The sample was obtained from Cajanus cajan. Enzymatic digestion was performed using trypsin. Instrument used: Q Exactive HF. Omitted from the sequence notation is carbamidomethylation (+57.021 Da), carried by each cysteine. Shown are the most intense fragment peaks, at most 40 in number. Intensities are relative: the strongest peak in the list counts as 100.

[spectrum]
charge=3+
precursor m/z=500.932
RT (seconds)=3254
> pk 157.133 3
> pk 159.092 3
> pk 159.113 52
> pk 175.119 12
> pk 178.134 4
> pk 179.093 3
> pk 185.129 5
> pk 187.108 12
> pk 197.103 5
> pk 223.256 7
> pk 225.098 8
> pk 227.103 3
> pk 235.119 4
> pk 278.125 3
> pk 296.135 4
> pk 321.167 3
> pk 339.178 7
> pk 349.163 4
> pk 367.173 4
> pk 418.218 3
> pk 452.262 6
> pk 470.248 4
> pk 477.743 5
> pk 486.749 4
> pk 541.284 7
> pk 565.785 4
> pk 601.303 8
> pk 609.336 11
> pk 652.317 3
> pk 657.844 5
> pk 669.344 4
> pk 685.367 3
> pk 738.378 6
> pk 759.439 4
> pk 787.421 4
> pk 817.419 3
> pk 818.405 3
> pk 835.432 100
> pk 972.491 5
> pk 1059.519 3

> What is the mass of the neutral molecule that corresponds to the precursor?
1499.774 Da, the result of (m/z minus 1.00728) times 3.

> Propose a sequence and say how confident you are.
SVIAASHPEFSSIR
Probability correct: 99%

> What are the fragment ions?
157.133	IA-CO internal
159.113	a2
175.119	y1
185.129	IA internal
187.108	b2
197.103	SH-CO internal
225.098	SH internal
227.103	PE internal
235.119	HP internal
278.125	ASH-H2O internal
296.135	ASH internal
367.173	AASH internal
418.218	y7^2
477.743	y8-H2O^2
486.749	y8^2
565.785	y10^2
601.303	y11^2
609.336	y5
657.844	y12^2
738.378	y6
817.419	y7-H2O
818.405	y7-NH3
835.432	y7
972.491	y8
1059.519	y9

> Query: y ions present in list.
y1, y5, y6, y7, y8, y9, y10, y11 and y12.

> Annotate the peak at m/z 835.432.
mz=835.432; ion=y7; description=the last 7 residues (PEFSSIR), charge 1+